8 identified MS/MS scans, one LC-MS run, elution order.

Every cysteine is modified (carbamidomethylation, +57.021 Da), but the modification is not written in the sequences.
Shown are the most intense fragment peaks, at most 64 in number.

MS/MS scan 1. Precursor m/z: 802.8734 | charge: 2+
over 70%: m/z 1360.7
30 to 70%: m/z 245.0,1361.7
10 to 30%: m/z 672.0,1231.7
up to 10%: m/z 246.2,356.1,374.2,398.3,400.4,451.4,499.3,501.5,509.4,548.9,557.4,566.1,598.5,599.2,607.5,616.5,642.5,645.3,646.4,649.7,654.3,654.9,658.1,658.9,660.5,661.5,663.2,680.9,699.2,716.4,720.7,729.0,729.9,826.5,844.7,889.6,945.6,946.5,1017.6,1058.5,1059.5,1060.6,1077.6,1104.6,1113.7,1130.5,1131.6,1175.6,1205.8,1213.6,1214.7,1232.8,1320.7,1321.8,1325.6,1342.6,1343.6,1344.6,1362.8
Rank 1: ANVDTSKQTNATEPE - confident
Formula: C64H105N19O29 | Calculated monoisotopic mass: 1603.7326 Da
Peak assignments:
y(2)	245.0
y(3)-H2O	356.1
y(3)	374.2
y(6)	660.5
b(13)-H2O^2	672.0
b(13)^2	680.9
b(8)	844.7
b(9)	945.6
b(9) isotope	946.5
y(9)	1017.6
b(10)	1059.5
b(10) isotope	1060.6
y(10)	1104.6
b(11)	1130.5
b(11) isotope	1131.6
b(12)-NH3	1214.7
b(12)	1231.7
b(12) isotope	1232.8
y(12)	1320.7
y(12) isotope	1321.8
b(13)-H2O	1342.6
b(13)-NH3	1343.6
b(13)-NH3 isotope	1344.6
b(13)	1360.7
b(13) isotope	1361.7

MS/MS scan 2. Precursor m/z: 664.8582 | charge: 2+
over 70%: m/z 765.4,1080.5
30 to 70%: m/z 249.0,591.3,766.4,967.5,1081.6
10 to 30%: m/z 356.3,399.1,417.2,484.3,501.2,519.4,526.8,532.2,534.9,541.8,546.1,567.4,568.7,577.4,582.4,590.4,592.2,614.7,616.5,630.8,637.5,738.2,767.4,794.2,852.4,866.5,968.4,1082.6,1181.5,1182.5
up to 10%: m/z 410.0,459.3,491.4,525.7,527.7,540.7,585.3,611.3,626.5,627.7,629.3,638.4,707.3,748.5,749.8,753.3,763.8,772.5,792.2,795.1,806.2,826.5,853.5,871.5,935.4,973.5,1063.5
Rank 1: KKVYFVSDITE - confident
Formula: C62H97N13O19 | Calculated monoisotopic mass: 1327.7024 Da
Peak assignments:
y(2)	249.0
b(3)	356.3
b(4)-H2O	501.2
b(4)	519.4
y(5)-H2O	546.1
b(10)^2	591.3
b(6)	765.4
b(6) isotope	766.4
b(7)	852.4
b(7) isotope	853.5
b(8)	967.5
b(8) isotope	968.4
y(8)	973.5
b(9)-NH3	1063.5
b(9)	1080.5
b(9) isotope	1081.6
b(10)	1181.5

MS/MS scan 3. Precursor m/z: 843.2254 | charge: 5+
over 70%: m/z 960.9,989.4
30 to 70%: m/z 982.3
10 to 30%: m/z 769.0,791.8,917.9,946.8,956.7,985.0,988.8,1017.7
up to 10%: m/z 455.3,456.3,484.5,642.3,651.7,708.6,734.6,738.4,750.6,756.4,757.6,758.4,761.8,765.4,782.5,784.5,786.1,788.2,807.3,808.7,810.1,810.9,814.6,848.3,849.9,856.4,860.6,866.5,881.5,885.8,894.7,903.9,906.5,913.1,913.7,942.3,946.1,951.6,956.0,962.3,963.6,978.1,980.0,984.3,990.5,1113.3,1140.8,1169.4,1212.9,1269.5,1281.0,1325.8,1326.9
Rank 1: GRQIPGEKTTYAISGFVRSKGESDDCINRLTTQDGLLE - fairly confident
Formula: C178H291N53O63S | Calculated monoisotopic mass: 4211.0917 Da
Peak assignments:
b(4)	455.3
b(7)	738.4
b(8)	866.5
y(27)-H2O^3	988.8
y(9)	989.4
y(9) isotope	990.5

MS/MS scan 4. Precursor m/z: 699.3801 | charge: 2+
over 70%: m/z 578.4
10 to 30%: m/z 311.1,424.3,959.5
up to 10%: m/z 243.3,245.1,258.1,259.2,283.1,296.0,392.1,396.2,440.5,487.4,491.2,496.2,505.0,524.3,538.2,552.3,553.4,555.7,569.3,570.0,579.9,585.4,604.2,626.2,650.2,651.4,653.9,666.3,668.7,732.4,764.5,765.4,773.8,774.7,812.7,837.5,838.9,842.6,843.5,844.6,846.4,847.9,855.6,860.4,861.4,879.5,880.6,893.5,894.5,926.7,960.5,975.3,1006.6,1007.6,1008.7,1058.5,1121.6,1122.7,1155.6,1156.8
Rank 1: LEPVVQKVLDEE - confident
Formula: C62H104N14O22 | Calculated monoisotopic mass: 1396.7450 Da
Peak assignments:
y(2)-H2O	259.2
y(3)	392.1
b(10)-H2O^2	552.3
y(10)-H2O^2	569.3
y(10)^2	578.4
y(6)	732.4
y(7)	860.4
y(7) isotope	861.4
b(8)	893.5
b(8) isotope	894.5
y(8)	959.5
y(8) isotope	960.5
b(9)	1006.6
b(9) isotope	1007.6
b(10)	1121.6
b(10) isotope	1122.7
y(10)	1155.6

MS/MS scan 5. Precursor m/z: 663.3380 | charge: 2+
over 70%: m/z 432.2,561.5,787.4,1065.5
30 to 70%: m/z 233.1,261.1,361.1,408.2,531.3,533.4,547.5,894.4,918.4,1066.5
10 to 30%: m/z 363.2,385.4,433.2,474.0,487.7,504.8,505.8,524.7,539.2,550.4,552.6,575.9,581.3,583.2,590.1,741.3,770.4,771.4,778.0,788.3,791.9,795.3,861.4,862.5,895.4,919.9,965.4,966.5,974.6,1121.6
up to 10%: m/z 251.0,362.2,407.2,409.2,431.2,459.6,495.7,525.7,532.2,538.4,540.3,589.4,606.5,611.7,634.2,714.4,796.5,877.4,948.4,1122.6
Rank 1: LFFMQQVARGE - confident
Formula: C60H92N16O16S | Calculated monoisotopic mass: 1324.6598 Da
Peak assignments:
a(2)	233.1
b(2)	261.1
y(3)	361.1
y(3) isotope	362.2
b(3)	408.2
b(3) isotope	409.2
y(4)	432.2
y(4) isotope	433.2
y(5)	531.3
y(5) isotope	532.2
y(9)^2	533.4
b(4)	539.2
b(9)^2	561.5
y(7)	787.4
y(7) isotope	788.3
b(6)	795.3
b(6) isotope	796.5
b(7)-NH3	877.4
b(7)	894.4
b(7) isotope	895.4
y(8)	918.4
b(8)-NH3	948.4
b(8)	965.4
b(8) isotope	966.5
y(9)	1065.5
y(9) isotope	1066.5
b(9)	1121.6
b(9) isotope	1122.6

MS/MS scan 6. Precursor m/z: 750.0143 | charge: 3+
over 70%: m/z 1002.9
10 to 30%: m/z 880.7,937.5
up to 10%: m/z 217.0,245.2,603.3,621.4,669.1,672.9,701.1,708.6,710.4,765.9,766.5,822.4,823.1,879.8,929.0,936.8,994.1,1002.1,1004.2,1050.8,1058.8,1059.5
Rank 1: MIMNDIDASSFIKRSDFEE - fairly confident
Formula: C96H150N24O34S2 | Calculated monoisotopic mass: 2247.0188 Da
Peak assignments:
a(2)	217.0
b(2)	245.2
y(12)^2	708.6
y(13)^2	765.9
y(14)^2	822.4
y(16)^2	936.8
y(17)^2	1002.9

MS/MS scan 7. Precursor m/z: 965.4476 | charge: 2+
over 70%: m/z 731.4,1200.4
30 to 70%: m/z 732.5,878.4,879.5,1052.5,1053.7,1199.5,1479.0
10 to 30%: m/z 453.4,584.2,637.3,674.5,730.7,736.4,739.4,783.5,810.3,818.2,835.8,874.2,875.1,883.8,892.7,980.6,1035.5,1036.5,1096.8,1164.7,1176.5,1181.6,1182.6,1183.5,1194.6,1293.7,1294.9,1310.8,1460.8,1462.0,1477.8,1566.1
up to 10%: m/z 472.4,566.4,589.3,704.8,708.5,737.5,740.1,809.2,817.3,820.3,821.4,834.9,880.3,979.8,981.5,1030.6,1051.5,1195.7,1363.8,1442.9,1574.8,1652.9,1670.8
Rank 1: NASTNGTTSFNVVAISSME - fairly confident
Formula: C79H128N22O32S | Calculated monoisotopic mass: 1928.8786 Da
Peak assignments:
y(4)	453.4
y(5)	566.4
y(6)	637.3
y(7)	736.4
y(7) isotope	737.5
b(9)-NH3	817.3
b(10)	981.5
b(12)-H2O	1176.5
b(12)	1194.6
b(12) isotope	1195.7
b(13)	1293.7
y(14)	1442.9
b(15)-NH3	1460.8
b(15)-NH3 isotope	1462.0
b(15)	1477.8

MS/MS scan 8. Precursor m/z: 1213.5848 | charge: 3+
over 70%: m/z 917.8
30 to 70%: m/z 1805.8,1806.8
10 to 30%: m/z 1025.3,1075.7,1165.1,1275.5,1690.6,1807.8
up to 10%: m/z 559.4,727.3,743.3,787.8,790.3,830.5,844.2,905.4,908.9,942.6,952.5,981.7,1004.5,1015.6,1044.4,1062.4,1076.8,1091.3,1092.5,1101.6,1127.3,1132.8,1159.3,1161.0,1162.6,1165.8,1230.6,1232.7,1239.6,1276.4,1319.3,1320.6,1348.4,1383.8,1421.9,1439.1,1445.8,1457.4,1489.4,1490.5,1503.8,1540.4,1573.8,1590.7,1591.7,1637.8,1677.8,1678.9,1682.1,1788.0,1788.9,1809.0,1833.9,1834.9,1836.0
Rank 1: AGADVVDVATDSMSGLTSQPSFGAVLASVDGTDKQLE - fairly confident
Formula: C153H248N40O60S | Calculated monoisotopic mass: 3637.7305 Da
Peak assignments:
b(8)	727.3
y(7)	790.3
y(8)	905.4
y(18)^2	917.8
y(19)^2	981.7
y(9)	1004.5
y(20)^2	1025.3
y(21)^2	1075.7
y(10)	1091.3
b(12)	1101.6
y(11)	1162.6
b(13)	1232.7
y(12)	1275.5
y(12) isotope	1276.4
y(14)	1445.8
b(17)	1590.7
b(17) isotope	1591.7
b(18)	1677.8
b(18) isotope	1678.9
b(19)	1805.8
b(19) isotope	1806.8
y(18)	1833.9

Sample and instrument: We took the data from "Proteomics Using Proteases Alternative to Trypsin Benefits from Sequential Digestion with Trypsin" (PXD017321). Sample source (organism): Schizosaccharomyces pombe OY26. Sample conditions: strain: oy26; material: whole cell lysate; extract: in-gel digest with GluC. The protein sample was treated with Glu-C for digestion. For these measurements the instrument was LTQ Orbitrap Elite and fragmentation was done by CID. Fragment tolerance: 0.5 m/z.